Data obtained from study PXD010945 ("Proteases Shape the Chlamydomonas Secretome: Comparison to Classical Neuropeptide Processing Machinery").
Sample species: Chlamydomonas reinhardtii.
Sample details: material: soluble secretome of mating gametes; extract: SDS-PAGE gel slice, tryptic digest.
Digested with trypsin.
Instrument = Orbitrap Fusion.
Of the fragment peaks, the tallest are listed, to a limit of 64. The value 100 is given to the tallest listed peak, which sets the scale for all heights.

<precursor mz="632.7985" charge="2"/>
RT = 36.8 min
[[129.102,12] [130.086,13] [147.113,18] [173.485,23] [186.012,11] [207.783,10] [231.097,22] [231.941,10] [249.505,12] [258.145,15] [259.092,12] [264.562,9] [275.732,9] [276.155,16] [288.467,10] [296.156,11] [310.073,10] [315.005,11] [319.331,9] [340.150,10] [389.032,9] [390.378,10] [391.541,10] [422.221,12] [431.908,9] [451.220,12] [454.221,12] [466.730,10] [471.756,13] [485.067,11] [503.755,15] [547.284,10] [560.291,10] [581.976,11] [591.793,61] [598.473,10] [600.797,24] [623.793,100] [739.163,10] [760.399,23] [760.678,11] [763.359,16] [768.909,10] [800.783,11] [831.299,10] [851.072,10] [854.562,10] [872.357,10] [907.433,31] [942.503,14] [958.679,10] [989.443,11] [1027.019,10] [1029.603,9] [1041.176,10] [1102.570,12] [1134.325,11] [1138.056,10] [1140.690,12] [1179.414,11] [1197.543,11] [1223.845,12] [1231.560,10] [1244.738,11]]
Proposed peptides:
* EEVM[+15.9949]THFVEK, probability 0.99
Mods: oxidation on M4
Molecular formula: C55H85N13O19S
Calculated monoisotopic mass: 1263.5805 Da
Mass error: +1.5 ppm
Intensity explained: 42%
Backbone bonds with an ion: 5 of 9
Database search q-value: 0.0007
Source protein: Aminotransferase class I/classII large domain-containing protein (CHLRE_10g451950v5, A8HZZ4)
Taxon: Chlamydomonas reinhardtii
Residues whose order the peaks leave open: T5-V8
Ion assignments:
[[129.102,12] [y1-H2O] [130.086,13] [y1-NH3] [147.113,18] [y1] [173.485,23] [n/a] [186.012,11] [n/a] [207.783,10] [n/a] [231.097,22] [a2] [231.941,10] [n/a] [249.505,12] [n/a] [258.145,15] [y2-H2O] [259.092,12] [b2] [264.562,9] [n/a] [275.732,9] [n/a] [276.155,16] [y2] [288.467,10] [n/a] [296.156,11] [n/a] [310.073,10] [n/a] [315.005,11] [n/a] [319.331,9] [n/a] [340.150,10] [b3-H2O] [389.032,9] [n/a] [390.378,10] [n/a] [391.541,10] [n/a] [422.221,12] [y7-CH4SO(2+)] [431.908,9] [n/a] [451.220,12] [n/a] [454.221,12] [y7(2+)] [466.730,10] [n/a] [471.756,13] [y8-CH4SO(2+)] [485.067,11] [n/a] [503.755,15] [y8(2+)] [547.284,10] [n/a] [560.291,10] [n/a] [581.976,11] [n/a] [591.793,61] [n/a] [598.473,10] [n/a] [600.797,24] [precursor-CH4SO(2+)] [623.793,100] [precursor-H2O(2+)] [739.163,10] [n/a] [760.399,23] [y6] [760.678,11] [n/a] [763.359,16] [n/a] [768.909,10] [n/a] [800.783,11] [n/a] [831.299,10] [n/a] [851.072,10] [n/a] [854.562,10] [n/a] [872.357,10] [b7-H2O] [907.433,31] [y7] [942.503,14] [y8-CH4SO] [958.679,10] [n/a] [989.443,11] [b8] [1027.019,10] [n/a] [1029.603,9] [n/a] [1041.176,10] [n/a] [1102.570,12] [n/a] [1134.325,11] [n/a] [1138.056,10] [n/a] [1140.690,12] [n/a] [1179.414,11] [n/a] [1197.543,11] [n/a] [1223.845,12] [n/a] [1231.560,10] [n/a] [1244.738,11] [n/a]]